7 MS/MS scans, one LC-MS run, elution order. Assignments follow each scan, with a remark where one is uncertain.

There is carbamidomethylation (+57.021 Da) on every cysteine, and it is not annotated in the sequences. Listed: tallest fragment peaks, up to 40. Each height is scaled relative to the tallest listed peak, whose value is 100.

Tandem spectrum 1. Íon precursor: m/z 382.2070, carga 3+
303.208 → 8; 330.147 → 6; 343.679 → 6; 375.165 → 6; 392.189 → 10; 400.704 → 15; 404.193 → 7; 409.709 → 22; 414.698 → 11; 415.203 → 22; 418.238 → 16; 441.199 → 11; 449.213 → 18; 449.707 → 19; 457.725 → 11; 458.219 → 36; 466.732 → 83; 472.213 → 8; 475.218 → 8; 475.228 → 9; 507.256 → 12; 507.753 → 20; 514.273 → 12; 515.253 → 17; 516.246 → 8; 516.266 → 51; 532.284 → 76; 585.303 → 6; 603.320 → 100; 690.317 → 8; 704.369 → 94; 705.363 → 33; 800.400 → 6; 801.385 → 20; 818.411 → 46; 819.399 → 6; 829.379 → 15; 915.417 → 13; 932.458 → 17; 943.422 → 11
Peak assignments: 704.369 y6 | 818.411 y7 | 409.709 y7++ | 932.458 y8 | 466.732 y8++ | 343.679 y6-H2O++ | 800.400 y7-H2O | 801.385 y7-NH3 | 400.704 y7-H2O++ | 457.725 y8-H2O++ | 458.219 y8-NH3++
Assignment: VINNKGWGEK
Confidence: 45%
Alternatives: other (prob. 55%)

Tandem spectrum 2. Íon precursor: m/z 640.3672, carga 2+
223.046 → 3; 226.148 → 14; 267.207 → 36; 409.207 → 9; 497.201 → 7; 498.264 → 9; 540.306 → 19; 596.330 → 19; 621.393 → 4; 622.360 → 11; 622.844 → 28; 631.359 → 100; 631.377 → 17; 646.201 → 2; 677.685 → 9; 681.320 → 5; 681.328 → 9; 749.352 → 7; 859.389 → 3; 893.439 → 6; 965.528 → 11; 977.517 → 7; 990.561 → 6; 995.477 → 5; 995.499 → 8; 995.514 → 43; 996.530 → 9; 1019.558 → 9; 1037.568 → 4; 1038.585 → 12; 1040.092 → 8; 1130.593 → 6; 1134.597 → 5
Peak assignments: no assignments
Assignment: unknown

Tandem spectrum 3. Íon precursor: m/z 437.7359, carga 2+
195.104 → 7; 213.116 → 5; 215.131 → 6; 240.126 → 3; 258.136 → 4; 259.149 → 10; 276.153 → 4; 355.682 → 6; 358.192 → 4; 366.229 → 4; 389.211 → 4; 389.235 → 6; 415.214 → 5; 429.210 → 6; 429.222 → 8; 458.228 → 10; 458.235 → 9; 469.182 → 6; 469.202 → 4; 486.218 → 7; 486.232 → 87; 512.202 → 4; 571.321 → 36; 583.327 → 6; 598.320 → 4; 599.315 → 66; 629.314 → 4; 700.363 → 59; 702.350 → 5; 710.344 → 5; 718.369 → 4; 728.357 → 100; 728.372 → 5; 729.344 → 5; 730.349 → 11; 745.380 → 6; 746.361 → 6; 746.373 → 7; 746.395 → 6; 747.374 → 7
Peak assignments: 276.153 y2 | 389.235 y3 | 718.369 y6 | 486.232 b4 | 599.315 b5 | 728.357 b6 | 629.314 y5-H2O | 700.363 y6-H2O | 469.202 b4-NH3 | 710.344 b6-H2O | 355.682 b6-H2O++ | 458.235 a4 | 571.321 a5 | 429.222 precursor-NH3++
Assignment: RAEELEK
Confidence: 35%
Alternatives: other (prob. 65%)

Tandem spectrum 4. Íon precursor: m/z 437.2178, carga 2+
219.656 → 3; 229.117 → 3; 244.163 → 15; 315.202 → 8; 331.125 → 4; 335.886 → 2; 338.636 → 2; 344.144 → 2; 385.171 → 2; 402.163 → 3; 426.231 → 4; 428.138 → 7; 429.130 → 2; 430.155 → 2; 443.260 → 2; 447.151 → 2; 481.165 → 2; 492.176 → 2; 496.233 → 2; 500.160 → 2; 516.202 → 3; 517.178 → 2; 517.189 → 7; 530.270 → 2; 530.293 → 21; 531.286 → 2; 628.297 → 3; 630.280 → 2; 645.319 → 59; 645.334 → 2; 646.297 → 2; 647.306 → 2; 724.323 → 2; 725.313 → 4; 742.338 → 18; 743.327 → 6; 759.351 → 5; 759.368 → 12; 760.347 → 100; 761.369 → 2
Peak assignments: no assignments
Assignment: not identified
Seems to contain ions of: LNDSQAPK, 2+, precursor 436.72. Ions: 315.202 y3 | 443.260 y4 | 530.293 y5 | 645.319 y6 | 759.368 y7

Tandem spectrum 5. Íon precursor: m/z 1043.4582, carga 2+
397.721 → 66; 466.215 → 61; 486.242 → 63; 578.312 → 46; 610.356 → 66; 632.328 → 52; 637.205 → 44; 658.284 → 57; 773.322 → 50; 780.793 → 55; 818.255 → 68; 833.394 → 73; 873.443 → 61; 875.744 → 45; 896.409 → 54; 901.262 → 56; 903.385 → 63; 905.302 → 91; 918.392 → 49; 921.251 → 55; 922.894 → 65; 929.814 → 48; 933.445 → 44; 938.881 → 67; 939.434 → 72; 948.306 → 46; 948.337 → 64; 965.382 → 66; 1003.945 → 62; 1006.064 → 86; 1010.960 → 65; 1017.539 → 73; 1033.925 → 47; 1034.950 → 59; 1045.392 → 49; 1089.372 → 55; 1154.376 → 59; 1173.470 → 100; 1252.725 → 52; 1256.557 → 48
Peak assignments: no assignments
Assignment: not identified

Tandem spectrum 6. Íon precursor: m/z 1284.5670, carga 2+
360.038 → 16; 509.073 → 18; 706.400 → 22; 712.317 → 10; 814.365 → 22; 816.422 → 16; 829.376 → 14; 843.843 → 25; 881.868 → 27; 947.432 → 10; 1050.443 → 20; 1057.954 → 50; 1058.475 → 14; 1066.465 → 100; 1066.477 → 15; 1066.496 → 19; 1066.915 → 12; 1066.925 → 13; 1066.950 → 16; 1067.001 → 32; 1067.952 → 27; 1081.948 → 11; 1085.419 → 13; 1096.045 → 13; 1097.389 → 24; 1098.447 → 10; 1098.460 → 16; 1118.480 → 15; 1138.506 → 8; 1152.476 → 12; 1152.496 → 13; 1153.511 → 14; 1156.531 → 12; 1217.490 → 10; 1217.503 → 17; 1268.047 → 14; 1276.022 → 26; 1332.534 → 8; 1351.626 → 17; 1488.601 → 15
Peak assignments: no assignments
Assignment: unknown

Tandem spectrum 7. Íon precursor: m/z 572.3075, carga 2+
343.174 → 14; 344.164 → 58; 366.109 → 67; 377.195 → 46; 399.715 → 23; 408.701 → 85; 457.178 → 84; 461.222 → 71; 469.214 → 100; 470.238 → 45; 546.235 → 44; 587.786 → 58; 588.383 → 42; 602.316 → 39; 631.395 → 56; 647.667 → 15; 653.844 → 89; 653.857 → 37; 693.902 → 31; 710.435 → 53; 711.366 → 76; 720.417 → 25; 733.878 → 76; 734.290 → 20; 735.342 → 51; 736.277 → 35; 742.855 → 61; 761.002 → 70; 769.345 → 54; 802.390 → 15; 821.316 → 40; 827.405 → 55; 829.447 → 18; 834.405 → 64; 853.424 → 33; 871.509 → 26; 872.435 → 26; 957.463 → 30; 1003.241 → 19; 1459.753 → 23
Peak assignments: no assignments
Assignment: unidentified

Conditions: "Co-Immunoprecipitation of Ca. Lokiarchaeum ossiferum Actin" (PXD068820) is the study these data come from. The sample material stems from Candidatus Lokiarchaeum ossiferum. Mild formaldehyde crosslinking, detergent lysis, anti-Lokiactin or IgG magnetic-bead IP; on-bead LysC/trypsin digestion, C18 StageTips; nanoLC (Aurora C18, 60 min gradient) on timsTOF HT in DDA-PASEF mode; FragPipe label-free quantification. Experimental condition: material: formaldehyde-crosslinked cell lysate; treatment: anti-Lokiactin antibody pull-down; extract: immunoprecipitation, on-bead digest. Digested with trypsin. Measurements were performed with timsTOF HT as the instrument.